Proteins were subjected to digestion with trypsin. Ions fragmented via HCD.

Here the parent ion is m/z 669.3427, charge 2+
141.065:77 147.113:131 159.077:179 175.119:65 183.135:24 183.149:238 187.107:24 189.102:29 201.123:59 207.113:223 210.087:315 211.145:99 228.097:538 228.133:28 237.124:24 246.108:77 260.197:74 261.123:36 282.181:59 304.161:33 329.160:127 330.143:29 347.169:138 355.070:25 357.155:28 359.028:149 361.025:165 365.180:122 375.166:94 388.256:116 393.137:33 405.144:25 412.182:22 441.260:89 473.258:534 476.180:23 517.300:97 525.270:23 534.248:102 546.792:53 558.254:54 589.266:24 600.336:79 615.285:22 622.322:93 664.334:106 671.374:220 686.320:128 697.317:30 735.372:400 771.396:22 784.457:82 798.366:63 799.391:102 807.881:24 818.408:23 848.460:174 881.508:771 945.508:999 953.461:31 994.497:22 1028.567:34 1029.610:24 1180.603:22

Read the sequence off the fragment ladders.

Precursor m/z 669.3427 at 2+ works out to 1336.671 Da neutral mass.

The y series goes from the C-terminus, and its starting value is water plus a proton (19.018):
y1 147.113: +128.095 = K
y2 260.197: +113.084 = L/I
y? 388.256: +128.059 = a gap that fits Q, or A + G (order open)
y? 517.300: +129.044 = E
y? 664.334: +147.034 = M(+15.99)
y? 735.372: +71.038 = A
y? 848.460: +113.088 = L/I
y? 945.508: +97.048 = P
Difference between MH+ and the last y ion: 392.17 = residues left unassigned

We read the b series from the N-terminus, starting from a proton (1.007):
b2 159.077: +158.070 = a gap that fits A + S, or G + T (order open)
b3 246.108: +87.031 = S

Joining the ladders at b 246.108 and y 945.508: 147.07 = F

Sequence with mass gaps: <158.070>SFPLAM[Oxidation]E<128.059>LK. Mass does not tell L from I, so L stands for either.

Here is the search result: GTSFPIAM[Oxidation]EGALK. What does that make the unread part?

Gap 158.070 -> GT (158.069)
Gap 128.059 -> GA (128.059)
The whole peptide comes to 1336.670 Da, against 1336.671 measured.

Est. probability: 99%
Fragment matches: y9 = 945.51 | y9-CH4SO = 881.51 | b3-H2O = 228.10 | y9(2+) = 473.26 | y7 = 735.37 | int(PI-CO) = 183.15 | y7-CH4SO = 671.37 | b2 = 159.08 | y8 = 848.46 | y1 = 147.11 | y4 = 388.26 | y6 = 664.33 | int(PI) = 211.15 | y5 = 517.30 | b4-H2O = 375.17 | y9-CH4SO(2+) = 441.26 | y8-CH4SO = 784.46 | y6-CH4SO = 600.34 | b3 = 246.11 | b2-H2O = 141.07 | y2 = 260.20 | int(PIA) = 282.18 | y10(2+) = 546.79 | int(AM[Oxidation]EG) = 405.14 | int(PIAM[Oxidation]EG) = 615.29